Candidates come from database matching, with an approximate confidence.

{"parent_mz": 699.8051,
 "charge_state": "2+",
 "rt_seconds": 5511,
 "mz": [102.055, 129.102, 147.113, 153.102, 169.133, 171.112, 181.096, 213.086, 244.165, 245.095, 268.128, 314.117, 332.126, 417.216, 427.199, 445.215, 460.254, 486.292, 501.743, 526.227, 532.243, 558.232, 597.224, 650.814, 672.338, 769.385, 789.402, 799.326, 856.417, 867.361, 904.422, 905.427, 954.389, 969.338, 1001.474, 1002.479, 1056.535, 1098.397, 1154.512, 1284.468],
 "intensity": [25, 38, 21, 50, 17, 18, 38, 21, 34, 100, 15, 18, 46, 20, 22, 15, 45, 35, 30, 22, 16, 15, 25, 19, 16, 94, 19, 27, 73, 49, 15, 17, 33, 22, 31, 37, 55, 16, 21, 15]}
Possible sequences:
  PM(+15.99)SISPPDFS(+79.97)PK (75%)
  P(+15.99)MSISPPDFS(+79.97)PK (25%)
Fragment matches for the first candidate: 245.095 b2+, 769.385 y7-H3PO4+, 856.417 y8-H3PO4+, 1056.535 y10-H3PO4+, 867.361 y7+, 332.126 b3+, 460.254 y4-H3PO4+, 129.102 y1-H2O+, 181.096 b2-CH4SO+, 244.165 y2+, 954.389 y8+, 427.199 b4-H2O+, 213.086 int(PD), 147.113 y1+, 1154.512 y10+, 417.216 a4+, 650.814 precursor-H3PO4++, 314.117 b3-H2O+, 532.243 b5+, 672.338 y6-H3PO4+, 558.232 y4+, 445.215 b4+, 268.128 b3-CH4SO+

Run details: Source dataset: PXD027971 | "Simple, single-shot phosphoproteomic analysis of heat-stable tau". Species in the dataset: Macaca mulatta and Rattus norvegicus. Experimental condition: material: dorsolateral prefrontal cortex; time: 15.5 years of age; age group: young; extract: heat-stable fraction, TiO2 phosphopeptide enrichment. Protein digestion was performed with trypsin. Instrument: Q Exactive.